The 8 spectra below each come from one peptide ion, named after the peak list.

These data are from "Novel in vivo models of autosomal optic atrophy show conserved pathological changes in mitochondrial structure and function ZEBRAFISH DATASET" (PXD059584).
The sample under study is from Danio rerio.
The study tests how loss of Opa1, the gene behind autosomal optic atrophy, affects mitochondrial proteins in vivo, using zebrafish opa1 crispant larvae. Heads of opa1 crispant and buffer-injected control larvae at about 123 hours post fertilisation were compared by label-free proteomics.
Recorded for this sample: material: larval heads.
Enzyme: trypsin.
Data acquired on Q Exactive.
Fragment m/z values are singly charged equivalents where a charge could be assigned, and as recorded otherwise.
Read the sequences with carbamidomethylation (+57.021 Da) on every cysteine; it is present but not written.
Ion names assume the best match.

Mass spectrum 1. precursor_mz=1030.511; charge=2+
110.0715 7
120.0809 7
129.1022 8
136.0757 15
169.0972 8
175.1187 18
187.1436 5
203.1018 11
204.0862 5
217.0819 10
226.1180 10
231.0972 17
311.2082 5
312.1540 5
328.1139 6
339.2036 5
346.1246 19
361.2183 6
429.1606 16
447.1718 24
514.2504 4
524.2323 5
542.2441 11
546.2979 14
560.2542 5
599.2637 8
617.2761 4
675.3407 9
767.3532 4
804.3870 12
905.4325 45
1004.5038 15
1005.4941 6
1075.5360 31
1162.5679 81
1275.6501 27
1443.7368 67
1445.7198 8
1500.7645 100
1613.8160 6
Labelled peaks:
ion	m/z
y1	175.1187
y3	361.2183
y6	546.2979
y7	675.3407
y8	804.3870
y9	905.4325
y10	1004.5038
y11	1075.5360
y12	1162.5679
y13	1275.6501
y15	1443.7368
y16	1500.7645
b2	231.0972
b3	346.1246
b4	447.1718
b5	560.2542
b6	617.2761
b3-H2O	328.1139
b4-H2O	429.1606
b5-H2O	542.2441
b6-H2O	599.2637
b8-H2O	767.3532
a2	203.1018
internal PA	169.0972
internal DT	217.0819
internal GPA	226.1180
internal LGPA	339.2036
Proposed sequence: TEDTLGPALSAVTEEGGASVR - 99%

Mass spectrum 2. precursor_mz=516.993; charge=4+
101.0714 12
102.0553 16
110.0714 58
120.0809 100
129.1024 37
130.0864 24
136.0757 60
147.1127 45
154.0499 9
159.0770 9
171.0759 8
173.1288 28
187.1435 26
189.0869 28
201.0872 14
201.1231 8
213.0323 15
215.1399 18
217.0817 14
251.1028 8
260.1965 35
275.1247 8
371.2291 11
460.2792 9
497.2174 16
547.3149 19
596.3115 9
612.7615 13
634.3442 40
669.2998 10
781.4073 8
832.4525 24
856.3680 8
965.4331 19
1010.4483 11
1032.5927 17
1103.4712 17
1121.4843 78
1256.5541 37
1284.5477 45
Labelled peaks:
ion	m/z
y1	147.1127
y2	260.1965
y4	460.2792
y6	634.3442
y7	781.4073
b2	217.0817
b7	856.3680
b8²⁺	497.2174
b9	1121.4843
b10	1284.5477
y1-H2O	129.1024
y1-NH3	130.0864
y3-H2O	371.2291
b9-H2O	1103.4712
a2	189.0869
a10	1256.5541
internal SA	159.0770
internal AE	201.0872
internal HH	275.1247
imm. Q	101.0714
imm. E	102.0553
imm. H	110.0714
imm. F	120.0809
imm. Y	136.0757
Proposed sequence: SEIHHDHHQYFSSAEIK - 99%

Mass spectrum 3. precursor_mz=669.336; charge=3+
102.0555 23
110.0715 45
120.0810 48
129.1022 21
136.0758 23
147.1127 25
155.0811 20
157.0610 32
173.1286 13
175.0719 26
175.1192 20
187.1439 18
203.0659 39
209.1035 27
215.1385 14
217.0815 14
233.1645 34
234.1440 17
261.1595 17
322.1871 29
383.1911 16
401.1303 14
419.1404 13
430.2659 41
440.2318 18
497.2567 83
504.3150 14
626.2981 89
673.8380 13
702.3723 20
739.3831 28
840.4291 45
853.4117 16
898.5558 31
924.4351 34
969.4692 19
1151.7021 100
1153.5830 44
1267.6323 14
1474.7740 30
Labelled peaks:
ion	m/z
y1	175.1192
y3	440.2318
y4	497.2567
y5	626.2981
y6	739.3831
y7	840.4291
y8	969.4692
y10	1153.5830
y12²⁺	702.3723
y13	1474.7740
b2	203.0659
b4	419.1404
b8	853.4117
b9	924.4351
b4-H2O	401.1303
a2	175.0719
internal TL-CO	187.1439
internal AH	209.1035
internal TL	215.1385
internal SE	217.0815
internal IAH	322.1871
imm. E	102.0555
imm. H	110.0715
Proposed sequence: SDSEIAHIALETLEGHQR - 99%

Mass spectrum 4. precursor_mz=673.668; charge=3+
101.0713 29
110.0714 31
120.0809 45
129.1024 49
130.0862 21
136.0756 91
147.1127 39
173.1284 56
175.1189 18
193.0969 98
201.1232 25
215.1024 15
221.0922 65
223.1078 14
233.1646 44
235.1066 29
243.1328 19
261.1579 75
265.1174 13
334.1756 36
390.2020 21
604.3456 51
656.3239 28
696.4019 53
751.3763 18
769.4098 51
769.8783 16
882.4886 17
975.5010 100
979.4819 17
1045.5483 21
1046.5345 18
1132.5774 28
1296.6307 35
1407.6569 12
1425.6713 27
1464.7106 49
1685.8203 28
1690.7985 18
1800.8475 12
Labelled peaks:
ion	m/z
y1	147.1127
y9	975.5010
y10	1046.5345
y12	1296.6307
y13	1425.6713
y14²⁺	769.8783
y15	1685.8203
b2	221.0922
b3	334.1756
y1-H2O	129.1024
y1-NH3	130.0862
y13-H2O	1407.6569
a2	193.0969
internal IF-CO	233.1646
internal LE	243.1328
internal IF	261.1579
internal FLE	390.2020
imm. H	110.0714
imm. F	120.0809
imm. Y	136.0756
Proposed sequence: GYIFLEYSAPSHAHEAVK - 90%

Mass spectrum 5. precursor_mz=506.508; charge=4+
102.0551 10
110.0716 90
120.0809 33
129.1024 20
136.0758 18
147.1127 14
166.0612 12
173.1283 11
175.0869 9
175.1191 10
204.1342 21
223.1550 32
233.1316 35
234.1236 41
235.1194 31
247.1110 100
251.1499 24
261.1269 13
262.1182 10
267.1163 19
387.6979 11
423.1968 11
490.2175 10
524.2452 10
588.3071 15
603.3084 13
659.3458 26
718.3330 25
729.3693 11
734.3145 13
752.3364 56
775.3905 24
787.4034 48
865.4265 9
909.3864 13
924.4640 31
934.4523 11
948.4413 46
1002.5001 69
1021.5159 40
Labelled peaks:
ion	m/z
y1	175.1191
y6	588.3071
y7	659.3458
y8	787.4034
y9	924.4640
y10	1021.5159
b2	251.1499
b7²⁺	387.6979
b9	1002.5001
a2	223.1550
internal HGLD	423.1968
imm. H	110.0716
Proposed sequence: HILDTHGLDPHQATASGPR - 90%

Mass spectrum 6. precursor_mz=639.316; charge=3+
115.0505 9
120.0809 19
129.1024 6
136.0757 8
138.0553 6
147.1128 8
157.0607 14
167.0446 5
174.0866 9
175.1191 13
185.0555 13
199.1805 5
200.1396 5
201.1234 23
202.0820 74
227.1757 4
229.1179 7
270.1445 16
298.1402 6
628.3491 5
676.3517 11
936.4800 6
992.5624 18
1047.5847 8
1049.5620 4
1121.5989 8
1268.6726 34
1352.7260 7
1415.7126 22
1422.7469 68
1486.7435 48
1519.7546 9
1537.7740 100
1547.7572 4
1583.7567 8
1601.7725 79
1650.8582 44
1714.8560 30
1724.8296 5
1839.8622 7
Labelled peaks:
ion	m/z
y1	175.1191
y8	992.5624
y9	1121.5989
y10	1268.6726
y11	1415.7126
y12	1486.7435
y13	1601.7725
y14	1714.8560
b2	202.0820
y5-NH3	628.3491
y12-CH4SO	1422.7469
y13-CH4SO	1537.7740
y13-H2O	1583.7567
y14-CH4SO	1650.8582
b2-NH3	185.0555
b3-NH3	298.1402
a2	174.0866
internal IS	201.1234
internal ID	229.1179
imm. F	120.0809
imm. Y	136.0757
Proposed sequence: SNIDAM[Oxidation]FEAYISNLRR - 99%

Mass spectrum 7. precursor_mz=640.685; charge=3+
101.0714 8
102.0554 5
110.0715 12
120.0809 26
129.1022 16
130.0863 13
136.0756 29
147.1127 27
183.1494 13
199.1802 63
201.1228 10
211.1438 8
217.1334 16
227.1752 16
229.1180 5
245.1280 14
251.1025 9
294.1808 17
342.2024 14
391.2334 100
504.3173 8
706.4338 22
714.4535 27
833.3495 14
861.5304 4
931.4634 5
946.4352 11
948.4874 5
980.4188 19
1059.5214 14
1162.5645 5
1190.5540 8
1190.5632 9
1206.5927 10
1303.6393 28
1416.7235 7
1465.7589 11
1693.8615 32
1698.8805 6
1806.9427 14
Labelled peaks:
ion	m/z
y1	147.1127
y2	294.1808
y3	391.2334
y4	504.3173
y6	714.4535
y7	861.5304
y12	1465.7589
y14	1693.8615
y15	1806.9427
b2	227.1752
b3	342.2024
b8	931.4634
b9	1059.5214
b10	1206.5927
b11	1303.6393
b12	1416.7235
y1-H2O	129.1022
y1-NH3	130.0863
a2	199.1802
internal PI-CO	183.1494
internal IS	201.1228
internal PI	211.1438
internal FP-CO	217.1334
internal LD	229.1180
internal FP	245.1280
imm. Q	101.0714
imm. H	110.0715
imm. F	120.0809
Proposed sequence: LLDISHDHQFPIIPFK - 99%

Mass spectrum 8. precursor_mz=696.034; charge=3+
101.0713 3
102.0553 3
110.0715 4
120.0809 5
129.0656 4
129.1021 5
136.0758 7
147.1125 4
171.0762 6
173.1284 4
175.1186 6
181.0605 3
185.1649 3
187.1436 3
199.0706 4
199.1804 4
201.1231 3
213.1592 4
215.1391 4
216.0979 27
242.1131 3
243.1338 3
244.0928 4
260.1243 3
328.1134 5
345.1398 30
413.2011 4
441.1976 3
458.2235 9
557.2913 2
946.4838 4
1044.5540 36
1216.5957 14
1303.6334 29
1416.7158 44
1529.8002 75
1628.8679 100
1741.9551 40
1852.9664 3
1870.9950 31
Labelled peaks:
ion	m/z
y1	175.1186
y10	1044.5540
y12	1216.5957
y13	1303.6334
y14	1416.7158
y15	1529.8002
y16	1628.8679
y17	1741.9551
y18	1870.9950
b2	216.0979
b3	345.1398
b4	458.2235
b5	557.2913
b2-NH3	199.0706
b3-NH3	328.1134
b4-NH3	441.1976
internal LS-CO	173.1284
internal IV-CO	185.1649
internal LS	201.1231
internal IV	213.1592
internal EI-CO	215.1391
internal EI	243.1338
internal NE	244.0928
imm. E	102.0553
Proposed sequence: TNEIVILSGDGGRVTGEVNR - 90%